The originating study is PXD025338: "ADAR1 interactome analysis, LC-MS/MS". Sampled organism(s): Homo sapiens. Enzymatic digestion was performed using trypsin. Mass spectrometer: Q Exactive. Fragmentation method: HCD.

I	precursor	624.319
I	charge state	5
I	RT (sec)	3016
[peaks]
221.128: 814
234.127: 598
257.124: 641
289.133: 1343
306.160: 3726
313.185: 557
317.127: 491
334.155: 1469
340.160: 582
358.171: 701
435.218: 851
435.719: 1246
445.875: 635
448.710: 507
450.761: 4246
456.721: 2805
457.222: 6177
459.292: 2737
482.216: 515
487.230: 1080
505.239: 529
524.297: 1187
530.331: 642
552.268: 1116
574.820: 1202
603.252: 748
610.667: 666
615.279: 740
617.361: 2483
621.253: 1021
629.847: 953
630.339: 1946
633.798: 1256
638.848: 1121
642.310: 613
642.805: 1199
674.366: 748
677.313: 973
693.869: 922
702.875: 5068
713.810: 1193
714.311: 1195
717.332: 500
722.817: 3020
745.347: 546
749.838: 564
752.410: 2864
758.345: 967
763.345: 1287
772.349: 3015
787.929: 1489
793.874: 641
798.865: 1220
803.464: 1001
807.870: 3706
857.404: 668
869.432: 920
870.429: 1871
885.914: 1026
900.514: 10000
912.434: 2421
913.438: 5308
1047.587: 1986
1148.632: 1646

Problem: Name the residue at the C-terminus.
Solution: K, that is, lysine.

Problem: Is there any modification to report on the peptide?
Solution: Yes. Modification entry: carbamidomethylation on C12.

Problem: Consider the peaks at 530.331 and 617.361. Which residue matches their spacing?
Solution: The difference is 87.030, which corresponds to serine (S), residue mass 87.032.

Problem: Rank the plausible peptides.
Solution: EGPAHEPKFQYC[Carbamidomethyl]VAVGAQTFPSVSAPSKK - fairly confident, 90%

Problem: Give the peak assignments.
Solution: y_4 at 459.292; y_5 at 530.331; y_6 at 617.361; y_8 at 803.464; y_9 at 900.514; y_9 2+ at 450.761; y_10 at 1047.587; y_10 2+ at 524.297; y_11 at 1148.632; y_11 2+ at 574.820; y_12 2+ at 638.848; y_13 2+ at 674.366; y_14 2+ at 702.875; y_15 2+ at 752.410; y_16 2+ at 787.929; b_11 2+ at 642.805; b_12 2+ at 722.817; b_12 3+ at 482.216; b_13 2+ at 772.349; b_14 2+ at 807.870; b_15 2+ at 857.404; b_16 2+ at 885.914; y_12-H2O 2+ at 629.847; y_12-NH3 2+ at 630.339; y_14-H2O 2+ at 693.869; b_6-H2O at 603.252; b_10-H2O 2+ at 552.268; b_11-H2O 2+ at 633.798; b_12-H2O 2+ at 713.810; b_12-NH3 2+ at 714.311; b_13-H2O 2+ at 763.345; b_14-H2O 2+ at 798.865; b_17-H2O 2+ at 912.434; int. GAQ at 257.124; int. PSK at 313.185; int. GAQT at 358.171

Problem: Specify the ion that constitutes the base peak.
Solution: The ion y_9 gives the peak at m/z 900.514; it corresponds to the last 9 residues (PSVSAPSKK), charge 1+.

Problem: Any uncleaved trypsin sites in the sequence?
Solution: 2 found, after K8 and K28.